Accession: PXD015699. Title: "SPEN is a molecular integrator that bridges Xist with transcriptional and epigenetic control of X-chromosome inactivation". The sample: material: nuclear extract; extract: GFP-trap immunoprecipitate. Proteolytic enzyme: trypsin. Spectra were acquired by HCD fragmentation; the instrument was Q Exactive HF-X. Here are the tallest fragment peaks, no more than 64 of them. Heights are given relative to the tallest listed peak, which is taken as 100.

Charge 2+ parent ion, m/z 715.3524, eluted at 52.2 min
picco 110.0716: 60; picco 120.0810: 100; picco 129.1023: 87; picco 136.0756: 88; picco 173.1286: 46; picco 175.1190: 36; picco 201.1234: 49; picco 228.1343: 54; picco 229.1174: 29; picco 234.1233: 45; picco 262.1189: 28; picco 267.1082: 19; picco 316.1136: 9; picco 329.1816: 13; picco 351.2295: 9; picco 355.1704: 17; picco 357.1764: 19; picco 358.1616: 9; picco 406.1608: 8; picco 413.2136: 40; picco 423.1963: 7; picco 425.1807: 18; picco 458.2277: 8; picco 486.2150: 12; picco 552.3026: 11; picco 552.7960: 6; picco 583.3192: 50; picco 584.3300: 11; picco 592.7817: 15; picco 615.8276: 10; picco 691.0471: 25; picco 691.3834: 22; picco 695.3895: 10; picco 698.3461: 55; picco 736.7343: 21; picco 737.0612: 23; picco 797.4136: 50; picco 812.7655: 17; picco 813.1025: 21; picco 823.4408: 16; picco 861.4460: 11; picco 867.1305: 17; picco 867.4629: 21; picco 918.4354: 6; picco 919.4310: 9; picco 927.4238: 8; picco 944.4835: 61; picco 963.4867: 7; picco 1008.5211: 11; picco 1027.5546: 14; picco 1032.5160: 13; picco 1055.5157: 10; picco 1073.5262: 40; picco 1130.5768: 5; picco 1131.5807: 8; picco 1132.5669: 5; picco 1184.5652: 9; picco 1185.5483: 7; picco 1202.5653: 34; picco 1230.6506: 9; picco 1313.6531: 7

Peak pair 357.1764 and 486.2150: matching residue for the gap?
The observed gap, 129.0386, agrees with the residue mass of glutamate (E), 129.0426.

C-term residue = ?
Lysine (K)

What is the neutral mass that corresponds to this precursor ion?
In daltons, 1428.690, from (m/z − 1.00728) × 2.

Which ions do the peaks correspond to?
mz,ion
413.21,y3
583.32,y5
698.35,y6
797.41,y7
944.48,y8
1073.53,y9
1202.57,y10
228.13,b3
357.18,b4
486.22,b5
129.10,y1-H2O
1055.52,y9-H2O
1184.57,y10-H2O
1185.55,y10-NH3
592.78,y10-H2O^2+
329.18,a4
458.23,a5
201.12,int(VE-CO)
229.12,int(VE)
267.11,int(HE)
358.16,int(VEE)
406.16,int(EEF)
423.20,int(DGLH)
110.07,imm. H
120.08,imm. F

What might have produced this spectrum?
AGVEEFVDGLHEK (very strong)